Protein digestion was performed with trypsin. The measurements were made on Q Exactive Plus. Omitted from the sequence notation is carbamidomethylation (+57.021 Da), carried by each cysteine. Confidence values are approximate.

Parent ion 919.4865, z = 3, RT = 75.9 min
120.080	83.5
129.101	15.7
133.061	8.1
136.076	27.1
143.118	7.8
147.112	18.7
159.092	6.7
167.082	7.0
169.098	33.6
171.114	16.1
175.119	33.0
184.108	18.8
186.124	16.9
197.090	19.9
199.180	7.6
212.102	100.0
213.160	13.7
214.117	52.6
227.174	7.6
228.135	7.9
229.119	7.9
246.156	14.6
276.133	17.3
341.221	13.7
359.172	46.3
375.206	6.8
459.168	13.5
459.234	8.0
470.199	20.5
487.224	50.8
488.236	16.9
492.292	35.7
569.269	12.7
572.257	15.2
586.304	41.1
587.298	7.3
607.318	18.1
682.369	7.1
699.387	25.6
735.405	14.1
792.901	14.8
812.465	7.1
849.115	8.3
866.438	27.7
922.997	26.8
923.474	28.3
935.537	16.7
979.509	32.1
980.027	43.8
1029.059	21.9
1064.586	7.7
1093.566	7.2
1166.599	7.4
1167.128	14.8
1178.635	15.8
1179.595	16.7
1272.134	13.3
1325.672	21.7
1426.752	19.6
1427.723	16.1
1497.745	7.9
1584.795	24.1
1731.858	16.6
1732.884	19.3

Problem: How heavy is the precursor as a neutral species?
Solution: Evaluating 3 × (m/z − 1.00728) gives 2755.438 Da.

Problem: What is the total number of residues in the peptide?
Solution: Residues: 24.

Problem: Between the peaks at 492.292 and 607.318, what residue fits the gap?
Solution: The gap comes to 115.026. The residue that fits is aspartate (D), residue mass 115.027.

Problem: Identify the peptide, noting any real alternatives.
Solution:
  VNPNFQVLLFSATFNETVKDFVAR [confident, 99%]

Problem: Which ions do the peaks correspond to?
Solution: 120.080 imm. F; 143.118 internal VA-28; 171.114 internal VA; 175.119 y1; 184.108 internal NP-28; 186.124 a2; 197.090 b2-17; 199.180 internal LL-28; 212.102 internal NP; 213.160 internal VL; 214.117 b2; 227.174 internal LL; 228.135 internal QV; 246.156 y2; 276.133 internal FQ; 341.221 internal QVL; 359.172 internal PNF; 492.292 y4; 607.318 y5; 735.405 y6; 792.901 y14^2; 866.438 y15^2; 922.997 y16^2; 935.537 y8; 979.509 y17^2; 1029.059 y18^2; 1064.586 y9; 1166.599 y20^2; 1178.635 y10; 1325.672 y11; 1426.752 y12; 1497.745 y13; 1584.795 y14; 1731.858 y15

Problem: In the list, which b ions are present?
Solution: b2.

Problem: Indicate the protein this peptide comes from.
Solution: DEAD-box ATP-dependent RNA helicase 38 (RH38, Q93ZG7), residues 270 to 293 (not unique: other genes encoding it, 3).